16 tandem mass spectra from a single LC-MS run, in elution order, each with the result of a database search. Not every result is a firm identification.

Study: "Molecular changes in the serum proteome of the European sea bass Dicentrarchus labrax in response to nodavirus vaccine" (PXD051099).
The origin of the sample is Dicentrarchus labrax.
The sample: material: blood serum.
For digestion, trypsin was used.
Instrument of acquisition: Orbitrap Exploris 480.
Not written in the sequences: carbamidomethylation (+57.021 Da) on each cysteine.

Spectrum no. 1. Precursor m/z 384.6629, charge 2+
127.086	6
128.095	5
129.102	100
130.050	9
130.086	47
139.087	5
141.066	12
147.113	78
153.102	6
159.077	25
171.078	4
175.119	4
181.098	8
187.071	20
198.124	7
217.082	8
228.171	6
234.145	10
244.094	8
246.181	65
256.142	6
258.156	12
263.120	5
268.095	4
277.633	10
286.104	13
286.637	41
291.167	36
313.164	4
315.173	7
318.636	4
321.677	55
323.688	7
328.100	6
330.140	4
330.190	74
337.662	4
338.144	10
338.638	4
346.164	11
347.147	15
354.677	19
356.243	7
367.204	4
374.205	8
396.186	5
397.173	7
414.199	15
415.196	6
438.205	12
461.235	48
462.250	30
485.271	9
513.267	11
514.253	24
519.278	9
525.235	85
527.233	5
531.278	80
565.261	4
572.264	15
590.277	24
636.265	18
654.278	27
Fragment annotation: 147.113 (y1); 234.145 (y2); 291.167 (y3); 438.205 (y4); 525.235 (y5); 263.120 (y5(2+)); 654.278 (y6); 244.094 (b3); 129.102 (y1-18); 130.086 (y1-17); 374.205 (y4-64); 461.235 (y5-64); 590.277 (y6-64); 636.265 (y6-18); 318.636 (y6-18(2+)); 347.147 (y7-18(2+))
Leading candidate: GGESM(+15.99)GSK, confident, 99%
Monoisotopic mass: 767.3120 Da
Species: Dicentrarchus labrax

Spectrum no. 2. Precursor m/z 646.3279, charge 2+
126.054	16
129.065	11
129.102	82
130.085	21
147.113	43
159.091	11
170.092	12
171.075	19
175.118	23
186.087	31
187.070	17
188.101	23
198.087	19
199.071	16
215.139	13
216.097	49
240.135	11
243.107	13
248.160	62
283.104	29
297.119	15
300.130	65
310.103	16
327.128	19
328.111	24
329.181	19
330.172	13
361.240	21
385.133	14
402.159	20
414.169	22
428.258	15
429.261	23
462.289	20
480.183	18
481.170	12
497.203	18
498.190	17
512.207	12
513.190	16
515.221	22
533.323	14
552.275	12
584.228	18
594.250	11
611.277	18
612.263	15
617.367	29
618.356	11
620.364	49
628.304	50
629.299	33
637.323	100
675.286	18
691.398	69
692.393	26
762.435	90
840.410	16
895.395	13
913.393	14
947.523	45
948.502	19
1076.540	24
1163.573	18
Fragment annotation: 147.113 (y1); 248.160 (y2); 361.240 (y3); 462.289 (y4); 533.323 (y5); 620.364 (y6); 691.398 (y7); 762.435 (y8); 947.523 (y10); 1076.540 (y11); 1163.573 (y12); 216.097 (b2); 402.159 (b4); 129.102 (y1-18); 130.085 (y1-17); 198.087 (b2-18); 199.071 (b2-17); 327.128 (b3-18); 328.111 (b3-17); 385.133 (b4-17); 512.207 (b5-18); 513.190 (b5-17); 584.228 (b6-17); 913.393 (b10-18); 188.101 (a2); 637.323 (parent-18(2+)); 186.087 (int GQ); 187.070 (int EG); 215.139 (int TI)
Leading candidate: QSEGQAASATITK, confident, 99%
Monoisotopic mass: 1290.6416 Da
Species: Dicentrarchus labrax

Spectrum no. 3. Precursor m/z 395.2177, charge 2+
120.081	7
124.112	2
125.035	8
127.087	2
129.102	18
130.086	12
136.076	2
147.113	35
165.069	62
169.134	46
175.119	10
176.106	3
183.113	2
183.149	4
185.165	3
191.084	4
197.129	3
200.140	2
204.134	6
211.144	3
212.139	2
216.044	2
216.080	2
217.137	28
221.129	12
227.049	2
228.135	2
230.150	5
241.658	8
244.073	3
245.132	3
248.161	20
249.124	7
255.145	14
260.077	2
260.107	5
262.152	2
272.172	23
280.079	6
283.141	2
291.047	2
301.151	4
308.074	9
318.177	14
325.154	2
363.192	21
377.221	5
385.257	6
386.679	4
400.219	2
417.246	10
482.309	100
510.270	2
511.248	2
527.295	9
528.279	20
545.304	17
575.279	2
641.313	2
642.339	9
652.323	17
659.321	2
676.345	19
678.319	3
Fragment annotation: 147.113 (y1); 204.134 (y2); 318.177 (y3); 417.246 (y4); 545.304 (y5); 676.345 (y6); 245.132 (b2); 129.102 (y1-18); 130.086 (y1-17); 301.151 (y3-17); 400.219 (y4-17); 528.279 (y5-17); 659.321 (y6-17); 217.137 (a2)
Leading candidate: LMQVNGK, confident, 99%
Monoisotopic mass: 788.4215 Da
Species: Dicentrarchus labrax

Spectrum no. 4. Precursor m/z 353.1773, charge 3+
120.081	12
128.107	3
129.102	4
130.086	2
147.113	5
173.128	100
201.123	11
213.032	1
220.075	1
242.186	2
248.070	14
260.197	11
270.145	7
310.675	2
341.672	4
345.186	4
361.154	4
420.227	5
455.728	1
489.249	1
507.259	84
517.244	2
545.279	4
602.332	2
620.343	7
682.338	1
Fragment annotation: 545.279 (y5); 682.338 (y6); 341.672 (y6(2+)); 455.728 (y8(2+)); 120.081 (imm(F))
Leading candidate: FDLHGQNAR, probable, 90%
Monoisotopic mass: 1056.5101 Da
Species: Dicentrarchus labrax

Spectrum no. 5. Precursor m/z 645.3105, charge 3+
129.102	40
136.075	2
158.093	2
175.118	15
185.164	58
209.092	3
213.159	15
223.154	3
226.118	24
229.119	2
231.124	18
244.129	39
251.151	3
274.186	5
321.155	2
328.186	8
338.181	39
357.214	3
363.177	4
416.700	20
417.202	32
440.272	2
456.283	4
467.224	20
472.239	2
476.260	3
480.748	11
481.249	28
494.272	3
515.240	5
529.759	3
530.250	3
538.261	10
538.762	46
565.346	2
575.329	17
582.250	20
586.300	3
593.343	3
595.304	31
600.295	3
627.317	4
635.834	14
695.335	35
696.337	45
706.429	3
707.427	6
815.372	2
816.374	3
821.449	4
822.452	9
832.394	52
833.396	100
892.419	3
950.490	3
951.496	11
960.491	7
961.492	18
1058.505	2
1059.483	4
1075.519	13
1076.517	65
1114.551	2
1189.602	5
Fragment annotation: 175.118 (y1); 440.272 (y3); 816.374 (b14(2+)); 158.093 (y1-17); 136.075 (imm(Y))
Leading candidate: QSQSLCAGEQEYIHKR, possible, 60%

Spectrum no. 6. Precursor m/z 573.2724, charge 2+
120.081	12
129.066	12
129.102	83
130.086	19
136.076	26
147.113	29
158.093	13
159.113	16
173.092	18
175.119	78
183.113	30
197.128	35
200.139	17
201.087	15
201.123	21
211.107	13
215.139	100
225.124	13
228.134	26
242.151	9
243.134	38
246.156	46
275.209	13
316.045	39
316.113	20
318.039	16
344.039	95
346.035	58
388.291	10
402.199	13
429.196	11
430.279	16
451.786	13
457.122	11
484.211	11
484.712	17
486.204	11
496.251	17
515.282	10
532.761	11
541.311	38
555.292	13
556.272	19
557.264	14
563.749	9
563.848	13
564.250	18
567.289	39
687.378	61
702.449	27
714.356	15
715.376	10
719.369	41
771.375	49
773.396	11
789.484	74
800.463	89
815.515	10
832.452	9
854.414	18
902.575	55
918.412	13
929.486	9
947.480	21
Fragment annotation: 175.119 (y1); 496.251 (y4); 567.289 (y5); 714.356 (y6); 771.375 (y7); 918.412 (y8); 228.134 (b2); 158.093 (y1-17); 854.414 (y8-64); 211.107 (b2-17); 200.139 (a2); 120.081 (imm(F)); 136.076 (imm(Y))
Leading candidate: LNM(+15.99)GFATYGR, confident, 99%
Monoisotopic mass: 1144.5335 Da

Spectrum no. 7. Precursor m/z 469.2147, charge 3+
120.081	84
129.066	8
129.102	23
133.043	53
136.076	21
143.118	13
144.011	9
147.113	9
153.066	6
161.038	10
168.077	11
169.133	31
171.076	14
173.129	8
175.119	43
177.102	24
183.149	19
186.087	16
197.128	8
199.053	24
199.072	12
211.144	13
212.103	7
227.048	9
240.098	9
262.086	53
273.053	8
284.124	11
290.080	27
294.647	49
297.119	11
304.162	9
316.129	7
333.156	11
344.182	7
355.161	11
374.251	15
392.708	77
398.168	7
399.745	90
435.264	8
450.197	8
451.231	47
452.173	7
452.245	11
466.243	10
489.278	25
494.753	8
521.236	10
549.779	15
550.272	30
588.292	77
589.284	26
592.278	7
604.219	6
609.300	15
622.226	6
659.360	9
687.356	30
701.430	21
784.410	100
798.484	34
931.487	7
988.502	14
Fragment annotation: 175.119 (y1); 304.162 (y2); 451.231 (y3); 588.292 (y4); 294.647 (y4(2+)); 687.356 (y5); 344.182 (y5(2+)); 784.410 (y6); 392.708 (y6(2+)); 931.487 (y7); 466.243 (y7(2+)); 988.502 (y8); 494.753 (y8(2+)); 290.080 (b2); 622.226 (b5); 549.779 (y9-18(2+)); 550.272 (y9-17(2+)); 604.219 (b5-18); 133.043 (a1); 262.086 (a2); 169.133 (int PV-28); 186.087 (int QG); 197.128 (int PV); 333.156 (int QGF); 120.081 (imm(F))
Leading candidate: CEQGFPVHFER, confident, 99%
Monoisotopic mass: 1404.6245 Da
Species: Dicentrarchus labrax

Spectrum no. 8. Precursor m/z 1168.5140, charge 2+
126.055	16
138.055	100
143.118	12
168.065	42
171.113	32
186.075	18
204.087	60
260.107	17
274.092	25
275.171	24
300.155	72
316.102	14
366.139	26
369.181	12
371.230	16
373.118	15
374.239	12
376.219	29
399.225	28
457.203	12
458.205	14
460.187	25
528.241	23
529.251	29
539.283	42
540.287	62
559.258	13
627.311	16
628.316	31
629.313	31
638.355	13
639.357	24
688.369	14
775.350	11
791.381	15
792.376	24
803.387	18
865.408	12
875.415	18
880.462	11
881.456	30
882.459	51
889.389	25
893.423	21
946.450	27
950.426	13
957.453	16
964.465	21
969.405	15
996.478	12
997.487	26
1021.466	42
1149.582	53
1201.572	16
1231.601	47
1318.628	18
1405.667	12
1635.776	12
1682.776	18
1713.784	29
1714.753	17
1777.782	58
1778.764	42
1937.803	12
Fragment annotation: 275.171 (y2); 374.239 (y3); 688.369 (y6); 803.387 (y7); 950.426 (y8); 1021.466 (y9); 1231.601 (y11); 1318.628 (y12); 1405.667 (y13); 1777.782 (y16); 889.389 (y16(2+)); 1937.803 (y17); 969.405 (y17(2+)); 171.113 (b2); 300.155 (b3); 399.225 (b4); 559.258 (b5); 1713.784 (y16-64); 143.118 (a2); 371.230 (a4); 373.118 (int CPD); 460.187 (int AEVC)
Leading candidate: VAEVCPDCSSPIAM(+15.99)DNAEVQK, confident, 99%
Monoisotopic mass: 2335.0130 Da
Species: Dicentrarchus labrax

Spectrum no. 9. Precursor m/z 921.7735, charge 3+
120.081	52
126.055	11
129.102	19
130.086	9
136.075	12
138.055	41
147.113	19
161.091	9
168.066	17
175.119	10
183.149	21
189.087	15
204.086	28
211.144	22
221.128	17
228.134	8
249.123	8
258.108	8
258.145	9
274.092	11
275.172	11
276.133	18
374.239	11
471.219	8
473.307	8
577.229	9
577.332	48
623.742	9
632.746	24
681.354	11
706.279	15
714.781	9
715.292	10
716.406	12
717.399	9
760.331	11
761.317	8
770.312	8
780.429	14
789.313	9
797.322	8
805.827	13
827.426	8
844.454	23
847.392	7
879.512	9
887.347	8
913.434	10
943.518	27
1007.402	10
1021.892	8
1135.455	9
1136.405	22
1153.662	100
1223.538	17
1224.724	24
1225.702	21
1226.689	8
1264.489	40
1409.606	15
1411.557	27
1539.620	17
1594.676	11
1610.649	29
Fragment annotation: 147.113 (y1); 275.172 (y2); 374.239 (y3); 473.307 (y4); 844.454 (y7); 943.518 (y8); 1153.662 (y10); 577.332 (y10(2+)); 189.087 (b2); 760.331 (b7); 1007.402 (b9); 1264.489 (b11); 632.746 (b11(2+)); 1411.557 (b12); 706.279 (b12(2+)); 1539.620 (b13); 770.312 (b13(2+)); 1610.649 (b14); 805.827 (b14(2+)); 129.102 (y1-18); 130.086 (y1-17); 258.145 (y2-17); 827.426 (y7-17); 258.108 (b3-18); 623.742 (b11-18(2+)); 761.317 (b13-18(2+)); 797.322 (b14-17(2+)); 161.091 (a2); 183.149 (int PL-28); 211.144 (int PL); 228.134 (int VQ); 276.133 (int QF); 471.219 (int VQNE); 681.354 (int PLVQNE); 120.081 (imm(F))
Leading candidate: TSSEAFHSCEQFQAPLVQNEVVQK, confident, 99%
Monoisotopic mass: 2762.2970 Da
Species: Dicentrarchus labrax

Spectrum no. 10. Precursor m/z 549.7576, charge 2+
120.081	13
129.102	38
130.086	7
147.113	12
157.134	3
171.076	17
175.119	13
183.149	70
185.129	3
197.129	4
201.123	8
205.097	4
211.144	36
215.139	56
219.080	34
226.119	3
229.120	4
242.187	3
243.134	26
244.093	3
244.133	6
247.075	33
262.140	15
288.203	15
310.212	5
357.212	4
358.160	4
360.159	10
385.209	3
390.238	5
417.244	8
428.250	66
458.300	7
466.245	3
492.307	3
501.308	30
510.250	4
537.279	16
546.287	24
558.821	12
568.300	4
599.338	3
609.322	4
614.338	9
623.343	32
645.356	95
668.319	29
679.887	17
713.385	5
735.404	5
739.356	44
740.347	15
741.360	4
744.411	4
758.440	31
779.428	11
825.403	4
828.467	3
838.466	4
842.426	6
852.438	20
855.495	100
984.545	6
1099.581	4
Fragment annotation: 175.119 (y1); 466.245 (y3); 537.279 (y4); 668.319 (y5); 739.356 (y6); 852.438 (y7); 247.075 (b2); 360.159 (b3); 219.080 (a2)
Leading candidate: DMLAMAQYR, confident, 99%
Monoisotopic mass: 1097.4998 Da
Species: Dicentrarchus labrax
Looks chimeric with: LEPIVEELR/2 at m/z 549.31, with 243.134 (b2); 288.203 (y2); 417.244 (y3); 546.287 (y4); 645.356 (y5); 758.440 (y6); 855.495 (y7)

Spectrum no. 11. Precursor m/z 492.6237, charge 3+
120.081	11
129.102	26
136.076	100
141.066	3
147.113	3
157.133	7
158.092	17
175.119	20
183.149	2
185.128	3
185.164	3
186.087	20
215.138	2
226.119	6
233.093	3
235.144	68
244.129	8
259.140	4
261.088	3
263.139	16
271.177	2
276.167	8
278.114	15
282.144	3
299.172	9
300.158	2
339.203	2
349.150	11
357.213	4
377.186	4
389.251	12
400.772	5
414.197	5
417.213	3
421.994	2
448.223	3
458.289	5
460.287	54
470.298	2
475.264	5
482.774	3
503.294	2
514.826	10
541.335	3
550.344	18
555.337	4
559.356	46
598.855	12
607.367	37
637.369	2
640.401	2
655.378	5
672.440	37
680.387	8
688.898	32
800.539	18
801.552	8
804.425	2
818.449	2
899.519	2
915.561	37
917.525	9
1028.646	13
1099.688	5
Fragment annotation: 175.119 (y1); 276.167 (y2); 389.251 (y3); 460.287 (y4); 559.356 (y5); 672.440 (y6); 800.539 (y7); 400.772 (y7(2+)); 915.561 (y8); 458.289 (y8(2+)); 1028.646 (y9); 514.826 (y9(2+)); 1099.688 (y10); 550.344 (y10(2+)); 607.367 (y11(2+)); 688.898 (y12(2+)); 263.139 (b2); 377.186 (b3); 448.223 (b4); 804.425 (b7); 158.092 (y1-17); 259.140 (y2-17); 271.177 (y5-18(2+)); 598.855 (y11-17(2+)); 680.387 (y12-17(2+)); 235.144 (a2); 157.133 (int AL-28); 185.128 (int AL); 186.087 (int NA); 215.138 (int LT); 244.129 (int DK); 278.114 (int YN); 299.172 (int NAL); 300.158 (int ALD); 349.150 (int YNA); 357.213 (int LDK); 414.197 (int NALD); 470.298 (int LDKL); 136.076 (imm(Y))
Leading candidate: VYNALDKLVALTR, confident, 99%
Monoisotopic mass: 1474.8508 Da
Species: Dicentrarchus labrax

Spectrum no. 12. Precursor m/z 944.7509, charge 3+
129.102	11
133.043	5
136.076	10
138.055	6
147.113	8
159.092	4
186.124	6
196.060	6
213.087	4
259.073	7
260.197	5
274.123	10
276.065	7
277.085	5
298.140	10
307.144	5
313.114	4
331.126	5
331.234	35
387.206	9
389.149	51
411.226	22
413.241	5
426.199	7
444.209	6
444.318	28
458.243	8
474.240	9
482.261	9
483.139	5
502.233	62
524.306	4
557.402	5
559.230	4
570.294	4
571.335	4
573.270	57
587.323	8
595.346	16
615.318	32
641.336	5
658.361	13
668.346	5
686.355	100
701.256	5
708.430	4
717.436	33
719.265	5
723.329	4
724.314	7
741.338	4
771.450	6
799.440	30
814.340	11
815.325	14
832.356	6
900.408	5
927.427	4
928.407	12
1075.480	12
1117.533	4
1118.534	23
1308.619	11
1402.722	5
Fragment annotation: 147.113 (y1); 307.144 (y2); 1118.534 (y9); 1402.722 (y12); 277.085 (b2); 129.102 (y1-18); 213.087 (b2-64); 259.073 (b2-18); 133.043 (imm(C(cam))); 136.076 (imm(Y)); 159.092 (imm(W))
Leading candidate: EM(+15.99)YCDETGEWIGKVPICQAIECK, possible, 60%

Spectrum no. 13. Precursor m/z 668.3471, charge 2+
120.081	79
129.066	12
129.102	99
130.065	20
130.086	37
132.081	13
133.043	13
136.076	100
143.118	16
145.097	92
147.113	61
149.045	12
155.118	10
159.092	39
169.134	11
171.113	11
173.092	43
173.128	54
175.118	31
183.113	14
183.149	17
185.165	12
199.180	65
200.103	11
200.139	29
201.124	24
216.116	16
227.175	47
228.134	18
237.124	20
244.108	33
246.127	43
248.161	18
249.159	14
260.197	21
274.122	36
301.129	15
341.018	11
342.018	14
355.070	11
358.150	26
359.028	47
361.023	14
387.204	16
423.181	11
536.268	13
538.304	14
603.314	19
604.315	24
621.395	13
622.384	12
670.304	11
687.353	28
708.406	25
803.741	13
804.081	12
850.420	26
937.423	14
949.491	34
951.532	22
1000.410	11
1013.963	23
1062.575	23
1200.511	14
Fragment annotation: 175.118 (y1); 538.304 (y4); 708.406 (y6); 951.532 (y9); 604.315 (y12-17(2+)); 136.076 (imm(Y))
Leading candidate: (-17.03)-QTTAGSVAVYLSR, possible, 55%; CLIVYPWTQR, unlikely, 25%
The fragments do not clearly separate these candidates.

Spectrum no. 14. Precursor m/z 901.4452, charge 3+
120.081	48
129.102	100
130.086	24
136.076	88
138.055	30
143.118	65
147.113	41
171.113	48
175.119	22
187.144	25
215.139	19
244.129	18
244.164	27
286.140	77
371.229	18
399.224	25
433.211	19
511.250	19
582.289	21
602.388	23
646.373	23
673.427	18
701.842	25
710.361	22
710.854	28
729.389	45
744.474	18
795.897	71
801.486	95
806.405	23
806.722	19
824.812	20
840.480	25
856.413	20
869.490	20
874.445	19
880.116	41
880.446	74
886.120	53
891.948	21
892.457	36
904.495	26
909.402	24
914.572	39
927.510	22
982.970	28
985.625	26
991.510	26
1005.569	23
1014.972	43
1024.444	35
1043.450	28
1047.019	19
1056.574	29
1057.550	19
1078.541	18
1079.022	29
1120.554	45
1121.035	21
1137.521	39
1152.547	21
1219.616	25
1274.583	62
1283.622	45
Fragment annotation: 175.119 (y1); 991.510 (y9); 1120.554 (y10); 1283.622 (y11); 1014.972 (y17(2+)); 1079.022 (y18(2+)); 1152.547 (y19(2+)); 806.405 (y20(3+)); 171.113 (b2); 286.140 (b3); 399.224 (b4); 710.361 (b12(2+)); 856.413 (b14(2+)); 840.480 (y8-64); 927.510 (y9-64); 1219.616 (y11-64); 982.970 (y17-64(2+)); 1047.019 (y18-64(2+)); 701.842 (b12-17(2+)); 143.118 (a2); 371.229 (a4); 880.116 (parent-64(3+)); 120.081 (imm(F)); 136.076 (imm(Y)); 880.446 (parent-64(3+) M+1)
Leading candidate: GIDLFKGPQYYHYESPM(+15.99)ILAMGR, possible, 55%; GIDLFKGPQYYHYESPMILAM(+15.99)GR, unlikely, 35%
Localization is not certain.

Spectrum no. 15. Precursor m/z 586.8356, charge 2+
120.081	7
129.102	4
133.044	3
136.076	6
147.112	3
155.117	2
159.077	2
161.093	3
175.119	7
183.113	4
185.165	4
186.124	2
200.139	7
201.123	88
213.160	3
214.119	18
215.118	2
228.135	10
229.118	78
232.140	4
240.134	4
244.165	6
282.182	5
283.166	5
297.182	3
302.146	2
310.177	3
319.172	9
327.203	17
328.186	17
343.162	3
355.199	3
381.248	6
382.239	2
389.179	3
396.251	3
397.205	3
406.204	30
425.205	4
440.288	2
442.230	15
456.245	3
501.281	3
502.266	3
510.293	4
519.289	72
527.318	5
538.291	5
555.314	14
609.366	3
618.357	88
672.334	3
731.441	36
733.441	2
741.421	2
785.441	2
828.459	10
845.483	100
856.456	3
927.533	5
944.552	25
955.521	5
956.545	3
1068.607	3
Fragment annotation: 175.119 (y1); 232.140 (y2); 319.172 (y3); 406.204 (y4); 519.289 (y5); 618.357 (y6); 731.441 (y7); 845.483 (y8); 944.552 (y9); 229.118 (b2); 328.186 (b3); 442.230 (b4); 555.314 (b5); 302.146 (y3-17); 389.179 (y4-17); 501.281 (y5-18); 502.266 (y5-17); 828.459 (y8-17); 927.533 (y9-17); 310.177 (b3-18); 425.205 (b4-17); 538.291 (b5-17); 201.123 (a2); 527.318 (a5); 185.165 (int LV-28); 186.124 (int VN-28); 200.139 (int NL-28); 213.160 (int LV); 214.119 (int VN); 228.135 (int NL); 327.203 (int LVN); 440.288 (int LVNL)
Leading candidate: DLVNLVLSSGR, confident, 99%
Monoisotopic mass: 1171.6561 Da
Species: Dicentrarchus labrax

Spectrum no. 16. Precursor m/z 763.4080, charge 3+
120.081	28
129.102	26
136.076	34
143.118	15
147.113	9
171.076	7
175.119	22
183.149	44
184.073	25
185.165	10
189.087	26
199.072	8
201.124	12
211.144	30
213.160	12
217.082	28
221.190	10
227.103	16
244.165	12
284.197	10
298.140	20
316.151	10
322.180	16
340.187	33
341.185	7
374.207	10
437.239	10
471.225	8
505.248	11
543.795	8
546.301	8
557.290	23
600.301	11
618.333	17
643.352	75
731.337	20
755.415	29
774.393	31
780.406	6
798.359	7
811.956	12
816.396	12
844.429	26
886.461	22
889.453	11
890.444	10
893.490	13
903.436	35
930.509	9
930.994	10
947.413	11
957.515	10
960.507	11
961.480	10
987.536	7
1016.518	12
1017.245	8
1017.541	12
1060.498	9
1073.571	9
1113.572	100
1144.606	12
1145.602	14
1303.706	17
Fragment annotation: 175.119 (y1); 889.453 (y8); 1073.571 (y10); 217.082 (b2); 316.151 (b3); 1144.606 (b11); 199.072 (b2-18); 298.140 (b3-18); 189.087 (a2); 1145.602 (b11 M+1)
Leading candidate: DTVLSTLSDLVALAGTDQGQKR, probable, 90%
Monoisotopic mass: 2287.2020 Da
Species: Dicentrarchus labrax